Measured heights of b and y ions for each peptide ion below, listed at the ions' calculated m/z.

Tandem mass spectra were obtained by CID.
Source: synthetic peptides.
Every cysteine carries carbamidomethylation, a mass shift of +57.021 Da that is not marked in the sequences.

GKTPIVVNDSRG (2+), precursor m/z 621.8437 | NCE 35
[186.124, 0.07] = b2
[287.171, 0.11] = b3
[319.172, 0.27] = y3
[434.199, 0.03] = y4
[478.762, 0.13] = y9++
[497.308, 0.03] = b5
[529.285, 0.27] = y10++
[548.242, 0.18] = y5
[584.328, 0.06] = b11++
[593.333, 0.02] = y11++
[596.377, 0.03] = b6
[647.311, 0.18] = y6
[695.445, 0.02] = b7
[746.379, 0.17] = y7
[859.463, 0.06] = y8
[924.515, 0.23] = b9
[956.516, 1.00] = y9
[1057.564, 0.23] = y10

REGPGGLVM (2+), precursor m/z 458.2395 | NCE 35
[150.058, 0.27] = y1
[249.127, 0.24] = y2
[286.151, 0.04] = b2
[334.180, 0.11] = b7++
[343.172, 0.02] = b3
[362.211, 0.02] = y3
[383.714, 1.00] = b8++
[419.232, 0.02] = y4
[440.225, 0.10] = b4
[497.247, 0.02] = b5
[554.268, 0.04] = b6
[573.307, 0.02] = y6
[630.328, 0.04] = y7
[667.352, 0.62] = b7
[766.421, 0.96] = b8

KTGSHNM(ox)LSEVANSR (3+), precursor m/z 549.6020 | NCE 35
[175.119, 0.02] = y1
[230.150, 0.01] = b2
[262.151, 0.08] = y2
[273.653, 0.03] = y5++
[313.156, 0.09] = b6++
[338.175, 0.02] = y6++
[374.203, 0.01] = b4
[376.194, 0.26] = y3
[381.691, 0.03] = y7++
[386.674, 0.33] = b7++
[438.233, 0.01] = y8++
[443.216, 0.73] = b8++
[447.231, 0.91] = y4
[486.732, 0.34] = b9++
[511.262, 0.22] = b5
[546.299, 0.03] = y5
[551.253, 0.02] = b10++
[568.772, 0.19] = y10++
[600.788, 0.37] = b11++
[625.305, 0.05] = b6
[636.306, 0.20] = b12++
[637.301, 0.10] = y11++
[675.342, 0.67] = y6
[680.817, 0.03] = y12++
[693.328, 0.06] = b13++
[709.328, 0.36] = y13++
[736.844, 0.02] = b14++
[759.852, 0.93] = y14++
[762.374, 1.00] = y7
[772.341, 0.04] = b7
[875.458, 0.25] = y8
[885.425, 0.05] = b8
[972.457, 0.03] = b9
[1022.494, 0.03] = y9
[1101.499, 0.02] = b10
[1136.536, 0.01] = y10

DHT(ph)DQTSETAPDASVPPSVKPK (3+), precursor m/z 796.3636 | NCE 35
[244.166, 0.03] = y2
[253.093, 0.02] = b2
[328.211, 0.02] = y6++
[339.100, 0.01] = b5++
[372.261, 0.03] = y3
[376.737, 0.17] = y7++
[389.624, 0.01] = b6++
[426.271, 0.03] = y8++
[433.140, 0.01] = b7++
[434.107, 0.02] = b3
[469.787, 0.04] = y9++
[471.329, 0.02] = y4
[497.661, 0.02] = b8++
[505.306, 0.04] = y10++
[548.185, 0.03] = b9++
[549.134, 0.04] = b4
[558.361, 0.05] = y5
[562.819, 0.02] = y11++
[583.703, 0.03] = b10++
[611.346, 0.15] = y12++
[632.230, 0.03] = b11++
[646.864, 0.07] = y13++
[655.414, 0.08] = y6
[677.193, 0.05] = b5
[689.743, 0.09] = b12++
[697.388, 0.04] = y14++
[725.262, 0.10] = b13++
[752.466, 1.00] = y7
[761.909, 0.09] = y15++
[768.778, 0.13] = b14++
[778.240, 0.65] = b6
[805.425, 0.02] = y16++
[818.312, 0.02] = b15++
[851.535, 0.07] = y8
[855.949, 0.08] = y17++
[865.272, 0.03] = b7
[866.839, 0.02] = b16++
[915.365, 0.03] = b17++
[919.978, 0.04] = y18++
[938.567, 0.08] = y9
[958.881, 0.04] = b18++
[977.492, 0.06] = y19++
[994.315, 0.05] = b8
[1008.415, 0.02] = b19++
[1009.604, 0.04] = y10
[1067.999, 0.03] = y20++
[1072.463, 0.04] = b20++
[1095.363, 0.03] = b9
[1124.631, 0.02] = y11
[1136.528, 0.02] = y21++
[1166.400, 0.18] = b10
[1221.684, 0.10] = y12
[1378.479, 0.02] = b12
[1635.617, 0.02] = b15